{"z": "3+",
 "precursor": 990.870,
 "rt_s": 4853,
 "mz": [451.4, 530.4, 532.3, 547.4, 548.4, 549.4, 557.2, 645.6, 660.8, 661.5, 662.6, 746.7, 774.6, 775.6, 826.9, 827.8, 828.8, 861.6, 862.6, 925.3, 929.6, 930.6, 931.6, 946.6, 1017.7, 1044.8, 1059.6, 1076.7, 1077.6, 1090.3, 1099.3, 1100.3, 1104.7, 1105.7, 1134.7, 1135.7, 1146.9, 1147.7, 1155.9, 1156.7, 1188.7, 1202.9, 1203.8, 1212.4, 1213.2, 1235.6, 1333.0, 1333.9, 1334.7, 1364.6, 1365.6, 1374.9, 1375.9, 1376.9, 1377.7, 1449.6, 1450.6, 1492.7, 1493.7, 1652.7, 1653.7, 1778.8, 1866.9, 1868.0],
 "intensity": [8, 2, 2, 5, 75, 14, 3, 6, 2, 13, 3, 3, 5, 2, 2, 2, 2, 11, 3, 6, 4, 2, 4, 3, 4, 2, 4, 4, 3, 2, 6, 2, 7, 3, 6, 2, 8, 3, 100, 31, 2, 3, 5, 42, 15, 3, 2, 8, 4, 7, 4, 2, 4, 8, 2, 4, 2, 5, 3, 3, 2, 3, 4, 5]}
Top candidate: [+304.2054]-NLITDIC[+57.0215]TEQC[+57.0215]TLSDQLLPK[+304.2054], very likely, 90%
Modified residues: an iTRAQ 8-plex tag on the N-terminus, carbamidomethylation on C7, carbamidomethylation on C11 and an iTRAQ 8-plex tag on K20
Calculated mass: 2969.5663 Da
Backbone bonds with an ion: 15 of 19
Stretches of unproven order: N1-L2, I6-C7, T12-L13, D15-Q16
Matched peaks: y1 451.4; y2-18 530.4; b2 532.3; y2 548.4; y2+i 549.4; b3 645.6; y3 661.5; y3+i 662.6; b4 746.7; y4 774.6; y4+i 775.6; b11^2 826.9; b5 861.6; b5+i 862.6; a6 946.6; y6 1017.7; b16^2 1099.3; y7 1104.7; y7+i 1105.7; b7 1134.7; b7+i 1135.7; b17^2 1155.9; b18^2 1212.4; b8 1235.6; b9 1364.6; b9+i 1365.6; b10 1492.7; b10+i 1493.7; b11 1652.7; b11+i 1653.7; b13 1866.9; b13+i 1868.0

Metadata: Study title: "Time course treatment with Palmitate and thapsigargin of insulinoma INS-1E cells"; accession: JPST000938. Taxonomy: Rattus rattus. Recorded for this sample: material: INS-1E insulinoma cells; strain: INS-1E. Digest: trypsin. The fragmentation method was CID, and the measurements were made on LTQ Orbitrap Velos. Fragment tolerance: 0.5 m/z.